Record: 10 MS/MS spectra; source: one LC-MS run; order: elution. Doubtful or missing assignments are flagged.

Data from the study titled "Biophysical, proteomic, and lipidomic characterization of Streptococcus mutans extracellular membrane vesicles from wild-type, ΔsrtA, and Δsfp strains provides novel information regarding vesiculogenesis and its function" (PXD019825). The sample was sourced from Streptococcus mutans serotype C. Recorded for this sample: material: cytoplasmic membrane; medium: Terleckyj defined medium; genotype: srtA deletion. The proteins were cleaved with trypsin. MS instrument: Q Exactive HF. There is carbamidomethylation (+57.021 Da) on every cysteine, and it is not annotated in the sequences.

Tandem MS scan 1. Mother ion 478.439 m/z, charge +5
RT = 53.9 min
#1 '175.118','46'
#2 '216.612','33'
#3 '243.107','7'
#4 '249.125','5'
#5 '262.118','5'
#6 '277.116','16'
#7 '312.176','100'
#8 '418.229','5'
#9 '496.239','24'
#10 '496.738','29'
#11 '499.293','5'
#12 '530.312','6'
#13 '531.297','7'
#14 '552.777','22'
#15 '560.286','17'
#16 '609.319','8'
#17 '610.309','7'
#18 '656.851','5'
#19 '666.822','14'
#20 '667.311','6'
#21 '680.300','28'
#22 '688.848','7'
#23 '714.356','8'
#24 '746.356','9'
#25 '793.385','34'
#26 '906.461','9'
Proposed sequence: FELTYIGADGEEHRPVM[Oxidation]IHR as its M+2 isotope
Conf.: 90%
Theoretical neutral mass: 2385.1536 Da
Organism: Streptococcus mutans
Measured neutral mass: 2387.159 Da (M+2 peak)
Interpreted peaks:
y1 +R 175.118
y2 +H 312.176
y8++ 531.297
y11++ +GEE 688.848
y12++ +D 746.356
b2 +FE 277.116
y8-CH4SO++ 499.293
y12-CH4SO++ 714.356
a2 249.125

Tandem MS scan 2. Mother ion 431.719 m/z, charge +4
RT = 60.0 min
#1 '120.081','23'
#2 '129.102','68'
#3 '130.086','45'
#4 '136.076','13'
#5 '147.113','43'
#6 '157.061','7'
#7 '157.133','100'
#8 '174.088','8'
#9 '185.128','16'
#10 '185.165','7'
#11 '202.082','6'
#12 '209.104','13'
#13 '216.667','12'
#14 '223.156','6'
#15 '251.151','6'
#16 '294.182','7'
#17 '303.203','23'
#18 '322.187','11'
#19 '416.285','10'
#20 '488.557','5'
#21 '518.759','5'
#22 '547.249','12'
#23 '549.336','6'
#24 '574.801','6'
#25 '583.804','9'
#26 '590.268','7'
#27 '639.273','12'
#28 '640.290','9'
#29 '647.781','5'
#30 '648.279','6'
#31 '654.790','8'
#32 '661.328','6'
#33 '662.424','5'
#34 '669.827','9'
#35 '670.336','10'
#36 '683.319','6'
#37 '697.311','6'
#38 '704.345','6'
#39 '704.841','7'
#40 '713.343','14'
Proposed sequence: AINSGDIKDLNELGVK with a calcium ion in place of two protons (+37.947 Da) (unlocalised)
Conf.: 90%
Organism: Streptococcus mutans
Measured neutral mass: 1722.847 Da
Interpreted peaks:
y1 +K 147.113
y3 +GV 303.203
y4 +L 416.285
y6 +NE[Cation:Ca] 697.311
y10++ 583.804
y12++ +GD 669.827
y13++ +S 713.343
b2 +AI 185.128
b12++ 654.790
y1-H2O 129.102
y1-NH3 130.086
y9-NH3++ 518.759
y10-H2O++ 574.801
y12-NH3++ 661.328
y13-H2O++ 704.345
y13-NH3++ 704.841
a2 157.133
int NS-CO 174.088
int NS 202.082

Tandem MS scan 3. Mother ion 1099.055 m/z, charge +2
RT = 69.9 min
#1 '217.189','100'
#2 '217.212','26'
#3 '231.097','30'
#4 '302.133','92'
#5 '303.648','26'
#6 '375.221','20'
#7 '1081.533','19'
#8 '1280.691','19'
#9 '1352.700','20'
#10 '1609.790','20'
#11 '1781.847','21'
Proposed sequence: TEALTAEEAAKQYTNSLVEK as its M+1 isotope
Conf.: 90%
Theoretical neutral mass: 2195.0958 Da
Organism: Streptococcus mutans
Measured neutral mass: 2196.095 Da (M+1 peak)
Interpreted peaks:
y3 +VEK 375.221
y9 1081.533
y11 +AK 1280.691
y14 +EEA 1609.790
y16 +TA 1781.847
b2 +TE 231.097
b3 +A 302.133

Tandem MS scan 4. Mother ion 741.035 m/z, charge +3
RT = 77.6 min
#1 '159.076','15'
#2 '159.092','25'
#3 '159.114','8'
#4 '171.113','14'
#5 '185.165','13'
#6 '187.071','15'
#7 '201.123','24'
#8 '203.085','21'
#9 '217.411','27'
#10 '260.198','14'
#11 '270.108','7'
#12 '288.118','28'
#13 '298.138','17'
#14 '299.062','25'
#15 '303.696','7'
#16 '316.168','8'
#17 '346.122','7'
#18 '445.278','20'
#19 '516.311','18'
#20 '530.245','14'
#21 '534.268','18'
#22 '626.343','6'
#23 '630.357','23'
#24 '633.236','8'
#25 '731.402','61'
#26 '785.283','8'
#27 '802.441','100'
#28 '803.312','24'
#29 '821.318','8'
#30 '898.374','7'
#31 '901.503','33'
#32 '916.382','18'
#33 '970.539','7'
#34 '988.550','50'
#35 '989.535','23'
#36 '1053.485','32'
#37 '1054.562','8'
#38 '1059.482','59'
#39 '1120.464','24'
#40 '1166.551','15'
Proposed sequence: SGE[Methyl]TEDSTIADISVATNAGQIK
Conf.: 70%
Measured neutral mass: 2220.083 Da
Interpreted peaks:
y2 +IK 260.198
y4 +GQ 445.278
y5 +A 516.311
y6 +N 630.357
y7 +T 731.402
y8 +A 802.441
y9 +V 901.503
y10 +S 988.550
b3 +SGE[Methyl] 288.118
b6 +TED 633.236
b8 +ST 821.318
b11 +IAD 1120.464
y10-H2O 970.539
b3-H2O 270.108
b8-H2O 803.312
b9-H2O 916.382
int AD-CO 159.076
int VA 171.113
int AD 187.071
int IS 201.123
int TED 346.122

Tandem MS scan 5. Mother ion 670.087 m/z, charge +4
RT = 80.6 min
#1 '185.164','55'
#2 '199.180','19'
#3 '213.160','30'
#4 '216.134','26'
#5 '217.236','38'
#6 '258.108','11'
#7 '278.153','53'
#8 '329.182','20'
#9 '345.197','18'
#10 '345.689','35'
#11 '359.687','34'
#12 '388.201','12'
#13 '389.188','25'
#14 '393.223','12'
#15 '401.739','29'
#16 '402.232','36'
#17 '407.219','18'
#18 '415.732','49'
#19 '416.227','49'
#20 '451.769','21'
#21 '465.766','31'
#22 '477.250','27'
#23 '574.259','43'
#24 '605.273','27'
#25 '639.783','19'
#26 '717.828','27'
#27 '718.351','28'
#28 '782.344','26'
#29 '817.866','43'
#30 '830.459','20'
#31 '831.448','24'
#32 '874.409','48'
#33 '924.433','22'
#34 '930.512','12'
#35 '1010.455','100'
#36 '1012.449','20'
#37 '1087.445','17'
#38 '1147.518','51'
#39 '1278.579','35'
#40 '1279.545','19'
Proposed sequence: SKN[Deamidated]HHLIVLAEGVMHGEEFAAQMK
Conf.: 95%
Theoretical neutral mass: 2676.3152 Da
Organism: Streptococcus mutans
Measured neutral mass: 2676.319 Da
Interpreted peaks:
y2 +MK 278.153
y4 +AQ 477.250
y9 1010.455
y10 +H 1147.518
y10++ 574.259
y11++ +M 639.783
y13++ +GV 717.828
y14++ +E 782.344
y15++ +A 817.866
y16++ +L 874.409
b2 +SK 216.134
b5 +N[Deamidated]HH 605.273
b6 +L 718.351
b6++ 359.687
b7 +I 831.448
b7++ 416.227
b8 +V 930.512
b8++ 465.766
y3-H2O 388.201
y3-NH3 389.188
b7-H2O++ 407.219
int IV-CO 185.164
int IV 213.160
int AEG 258.108

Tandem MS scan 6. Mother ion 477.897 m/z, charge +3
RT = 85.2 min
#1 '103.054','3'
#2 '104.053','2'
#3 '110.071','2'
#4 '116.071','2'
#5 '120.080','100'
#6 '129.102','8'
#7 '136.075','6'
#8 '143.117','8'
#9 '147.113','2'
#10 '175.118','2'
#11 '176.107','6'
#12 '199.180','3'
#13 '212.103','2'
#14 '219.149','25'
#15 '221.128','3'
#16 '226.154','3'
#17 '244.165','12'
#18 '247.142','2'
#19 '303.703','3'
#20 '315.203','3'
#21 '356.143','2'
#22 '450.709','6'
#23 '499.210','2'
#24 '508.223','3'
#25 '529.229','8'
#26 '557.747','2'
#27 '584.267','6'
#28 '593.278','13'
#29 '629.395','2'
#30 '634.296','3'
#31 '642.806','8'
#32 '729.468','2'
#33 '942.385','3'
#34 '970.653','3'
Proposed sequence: FVAVDALSFEAPK plus a calcium ion in place of two protons (+37.947 Da), site not determined
Conf.: 90%
Organism: Streptococcus mutans
Measured neutral mass: 1430.669 Da
Interpreted peaks:
y1 +K 147.113
y2 +P 244.165
y3 +A 315.203
y8++ 450.709
y9++ +D 508.223
y11++ +AV 593.278
y12++ +V 642.806
b2 +FV 247.142
y1-H2O 129.102
y2-H2O 226.154
y9-H2O++ 499.210
y11-H2O++ 584.267
y12-NH3++ 634.296
a2 219.149
imm. F 120.080

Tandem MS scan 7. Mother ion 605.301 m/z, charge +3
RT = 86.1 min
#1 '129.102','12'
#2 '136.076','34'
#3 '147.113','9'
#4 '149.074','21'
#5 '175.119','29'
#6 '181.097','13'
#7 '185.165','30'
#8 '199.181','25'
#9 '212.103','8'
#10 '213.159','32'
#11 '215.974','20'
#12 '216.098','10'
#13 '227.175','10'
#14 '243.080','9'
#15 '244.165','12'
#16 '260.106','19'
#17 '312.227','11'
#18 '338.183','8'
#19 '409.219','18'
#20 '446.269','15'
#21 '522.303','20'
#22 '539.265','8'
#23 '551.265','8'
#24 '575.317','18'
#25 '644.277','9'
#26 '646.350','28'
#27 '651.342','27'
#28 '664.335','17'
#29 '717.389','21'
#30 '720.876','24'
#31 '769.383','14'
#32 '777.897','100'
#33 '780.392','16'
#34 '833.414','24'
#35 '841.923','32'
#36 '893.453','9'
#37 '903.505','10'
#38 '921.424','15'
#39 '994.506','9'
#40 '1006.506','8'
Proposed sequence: unidentified
Measured neutral mass: 1812.881 Da

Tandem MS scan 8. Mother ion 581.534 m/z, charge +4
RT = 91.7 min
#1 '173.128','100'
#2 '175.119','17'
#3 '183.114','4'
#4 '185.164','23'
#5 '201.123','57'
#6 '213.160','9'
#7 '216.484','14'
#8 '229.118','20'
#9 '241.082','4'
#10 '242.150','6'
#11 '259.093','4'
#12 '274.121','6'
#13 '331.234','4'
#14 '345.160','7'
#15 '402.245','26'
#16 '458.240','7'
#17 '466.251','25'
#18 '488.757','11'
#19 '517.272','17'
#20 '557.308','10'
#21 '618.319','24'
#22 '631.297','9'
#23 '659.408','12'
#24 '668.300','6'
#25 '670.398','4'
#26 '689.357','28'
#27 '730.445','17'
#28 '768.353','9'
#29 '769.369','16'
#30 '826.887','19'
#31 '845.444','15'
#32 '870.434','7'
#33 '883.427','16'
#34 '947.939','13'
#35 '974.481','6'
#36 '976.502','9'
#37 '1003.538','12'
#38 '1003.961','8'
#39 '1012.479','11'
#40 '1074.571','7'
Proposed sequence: SLVEELDYLHQEGVATDNLR plus a sodium ion in place of a proton (+21.982 Da), site not determined
Conf.: 90%
Organism: Streptococcus mutans
Measured neutral mass: 2322.107 Da
Interpreted peaks:
y1 +R 175.119
y3 +NL 402.245
y4 +D 517.272
y5 +T 618.319
y6 +A 689.357
y8 +GV 845.444
y11++ +HQE[Cation:Na] 631.297
y13++ +YL 769.369
y14++ +D 826.887
y15++ +L 883.427
y16++ +E 947.939
b2 +SL 201.123
b13++ 768.353
y17-NH3++ 1003.961
b2-H2O 183.114
a2 173.128
int LV-CO 185.164
int LV 213.160
int VE 229.118
int EE-H2O 241.082
int EE 259.093

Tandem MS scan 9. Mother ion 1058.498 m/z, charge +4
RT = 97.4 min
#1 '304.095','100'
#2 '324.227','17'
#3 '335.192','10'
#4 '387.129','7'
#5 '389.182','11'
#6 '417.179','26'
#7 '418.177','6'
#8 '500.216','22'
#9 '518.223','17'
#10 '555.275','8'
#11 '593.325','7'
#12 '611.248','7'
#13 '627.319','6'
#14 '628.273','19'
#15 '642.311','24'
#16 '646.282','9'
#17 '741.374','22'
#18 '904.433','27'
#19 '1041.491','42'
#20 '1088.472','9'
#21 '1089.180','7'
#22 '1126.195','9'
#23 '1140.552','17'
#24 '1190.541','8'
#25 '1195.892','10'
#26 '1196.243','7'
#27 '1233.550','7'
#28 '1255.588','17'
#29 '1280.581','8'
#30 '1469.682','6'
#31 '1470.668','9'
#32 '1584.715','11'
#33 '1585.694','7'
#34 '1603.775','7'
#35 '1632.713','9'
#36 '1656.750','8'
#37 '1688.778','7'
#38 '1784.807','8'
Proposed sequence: DMGLTQPILGPDGFNDEKYVEGAGAANTNN[Deamidated]VHYVSGYSTK
Conf.: 55%
Close rivals: DMGLTQPILGPDGFNDEKYVEGAGAANTNNVHYVSGYSTK as its M+1 isotope 10%; DMGLTQPILGPDGFNDEKYVEGAGAAN[Deamidated]TNNVHYVSGYSTK 10%; DMGLTQPILGPDGFNDEKYVEGAGAANTN[Deamidated]NVHYVSGYSTK 5%
Organism: Streptococcus mutans
Measured neutral mass: 4229.963 Da
Interpreted peaks under the best match:
y3 +STK 335.192
y5 +GY 555.275
y6 +S 642.311
y7 +V 741.374
y8 +Y 904.433
y9 +H 1041.491
y10 +V 1140.552
y11 +N[Deamidated] 1255.588
y13 +TN 1470.668
y14 +N 1584.715
y24++ 1280.581
y34+++ 1195.892
b3 +DMG 304.095
b4 +L 417.179
b5 +T 518.223
b6 +Q 646.282
y34-NH3++ 1784.807
b5-H2O 500.216
b6-H2O 628.273
a4 389.182
int PIL 324.227
int PILGPD 593.325

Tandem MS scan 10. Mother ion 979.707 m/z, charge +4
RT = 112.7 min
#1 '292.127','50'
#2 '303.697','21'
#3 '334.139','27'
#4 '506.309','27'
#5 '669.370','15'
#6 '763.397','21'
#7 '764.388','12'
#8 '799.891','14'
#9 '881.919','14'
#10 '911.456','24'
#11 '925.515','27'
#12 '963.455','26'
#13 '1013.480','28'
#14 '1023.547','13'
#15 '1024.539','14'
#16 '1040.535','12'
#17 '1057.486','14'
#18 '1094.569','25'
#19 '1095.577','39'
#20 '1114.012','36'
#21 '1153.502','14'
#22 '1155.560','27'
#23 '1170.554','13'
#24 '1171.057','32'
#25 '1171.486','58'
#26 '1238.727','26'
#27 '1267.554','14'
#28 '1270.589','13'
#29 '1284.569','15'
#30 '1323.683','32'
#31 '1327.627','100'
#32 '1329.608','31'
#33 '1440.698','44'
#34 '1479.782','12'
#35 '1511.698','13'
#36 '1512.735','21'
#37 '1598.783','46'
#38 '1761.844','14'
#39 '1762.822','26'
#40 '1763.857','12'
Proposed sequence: YSTAEYNNLDIYQINSTYYSALGDDDQKYFLAR as its M+1 isotope
Conf.: 90%
Theoretical neutral mass: 3913.7959 Da
Organism: Streptococcus mutans
Measured neutral mass: 3914.799 Da (M+1 peak)
Interpreted peaks:
y4 506.309
y5 +Y 669.370
y7 +QK 925.515
y8 +D 1040.535
y9 +D 1155.560
y10 +D 1270.589
y11 +G 1327.627
y12 +L 1440.698
y14 +SA 1598.783
y14++ 799.891
y15 +Y 1761.844
y17++ +TY 1013.480
y19++ +NS 1114.012
y20++ +I 1170.554
b10 1171.486
b11 +I 1284.569
b3-H2O 334.139
b10-H2O 1153.502
b11-NH3 1267.554
int YQ 292.127
y20++ isotope 1171.057